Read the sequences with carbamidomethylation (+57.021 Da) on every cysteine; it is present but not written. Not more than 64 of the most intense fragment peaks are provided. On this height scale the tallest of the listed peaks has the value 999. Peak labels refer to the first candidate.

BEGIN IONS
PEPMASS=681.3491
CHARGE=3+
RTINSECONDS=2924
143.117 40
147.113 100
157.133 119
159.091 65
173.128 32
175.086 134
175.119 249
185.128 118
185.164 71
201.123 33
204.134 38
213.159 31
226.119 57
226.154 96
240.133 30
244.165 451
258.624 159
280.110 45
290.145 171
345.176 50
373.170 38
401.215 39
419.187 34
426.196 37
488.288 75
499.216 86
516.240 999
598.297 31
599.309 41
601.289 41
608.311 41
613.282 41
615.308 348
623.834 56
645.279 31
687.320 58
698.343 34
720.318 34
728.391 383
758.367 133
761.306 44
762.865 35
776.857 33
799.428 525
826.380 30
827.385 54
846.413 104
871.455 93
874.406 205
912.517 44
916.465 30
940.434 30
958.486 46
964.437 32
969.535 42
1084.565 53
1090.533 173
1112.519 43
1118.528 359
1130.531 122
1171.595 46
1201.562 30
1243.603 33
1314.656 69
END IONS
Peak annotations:
| m/z | ion |
|---|---|
| 175.119 | y1 |
| 290.145 | y2 |
| 419.187 | y3 |
| 516.240 | y4 |
| 258.624 | y4²⁺ |
| 615.308 | y5 |
| 728.391 | y6 |
| 799.428 | y7 |
| 912.517 | y8 |
| 969.535 | y9 |
| 1084.565 | y10 |
| 1171.595 | y11 |
| 758.367 | b7 |
| 871.455 | b8 |
| 958.486 | b9 |
| 1130.531 | b11 |
| 1243.603 | b12 |
| 1314.656 | b13 |
| 499.216 | y4-NH3 |
| 1112.519 | b11-H2O |
| 157.133 | AL-CO internal |
| 173.128 | LS-CO internal |
| 185.128 | AL internal |
| 185.164 | LV-CO internal |
| 201.123 | LS internal |
| 213.159 | LV internal |
| 373.170 | LSN(+0.98)G internal |
Ranking:
1) IKNSEDALSN(+0.98)GIALVPEDR | 99%
Elemental formula: C86H144N24O33 | Calculated monoisotopic mass: 2041.0328 Da | Observed mass: 2041.025 Da

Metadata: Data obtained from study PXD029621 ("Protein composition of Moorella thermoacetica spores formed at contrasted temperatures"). Sampled organism(s): Moorella thermoacetica ATCC 39073. Recorded for this sample: strain: ATCC 39073; material: spores; treatment: sporulation at 55 °C; medium: meat liver agar; extract: total spore protein extract. Enzyme used for proteolysis: trypsin. The peptide ions were fragmented by HCD; the mass spectrometer was Exactive Plus.